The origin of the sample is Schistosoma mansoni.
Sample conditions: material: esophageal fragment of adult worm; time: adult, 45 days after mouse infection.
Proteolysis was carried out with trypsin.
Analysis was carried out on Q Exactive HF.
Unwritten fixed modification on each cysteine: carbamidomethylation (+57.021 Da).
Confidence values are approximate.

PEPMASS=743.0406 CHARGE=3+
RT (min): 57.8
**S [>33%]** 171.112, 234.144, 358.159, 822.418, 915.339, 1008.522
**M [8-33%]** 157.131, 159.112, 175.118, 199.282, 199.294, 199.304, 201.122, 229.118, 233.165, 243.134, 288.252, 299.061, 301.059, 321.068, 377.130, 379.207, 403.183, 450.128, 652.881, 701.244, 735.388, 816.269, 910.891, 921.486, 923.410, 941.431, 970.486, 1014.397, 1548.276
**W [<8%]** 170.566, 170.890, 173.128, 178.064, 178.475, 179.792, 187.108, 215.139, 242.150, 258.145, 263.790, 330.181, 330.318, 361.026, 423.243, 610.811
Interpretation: AVATEANNSTFLSVSSSDLVSK (fairly high, 90%)
PTMs: none
Formula: C94H155N25O37
Calculated monoisotopic mass: 2226.1016 Da
Matched intensity: 42%
Bonds covered: 7 of 21
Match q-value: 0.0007
Marked peaks: {"y2": 234.144, "y7": 735.388, "y8": 822.418, "y9": 921.486, "y10": 1008.522, "b2": 171.112, "b3": 242.150, "y4-NH3²⁺": 215.139, "b10-H2O": 941.431, "SSSD internal": 377.130, "SSDL internal": 403.183}